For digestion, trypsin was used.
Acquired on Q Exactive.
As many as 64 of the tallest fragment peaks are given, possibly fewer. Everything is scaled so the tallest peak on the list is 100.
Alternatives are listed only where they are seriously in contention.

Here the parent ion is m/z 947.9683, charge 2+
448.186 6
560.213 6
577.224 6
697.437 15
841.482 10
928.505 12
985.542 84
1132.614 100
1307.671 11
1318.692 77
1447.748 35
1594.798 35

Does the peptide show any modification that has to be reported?
Negative.

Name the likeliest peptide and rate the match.
WNFEWFGSGSPGLLAAR
Conf.: secure

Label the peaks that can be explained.
y7 at 697.437, y9 at 841.482, y11 at 985.542, y12 at 1132.614, y13 at 1318.692, y14 at 1447.748, y15 at 1594.798, b4-NH3 at 560.213

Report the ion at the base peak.
You are looking at y12 at m/z 1132.614, which corresponds to the last 12 residues (FGSGSPGLLAAR), charge 1+.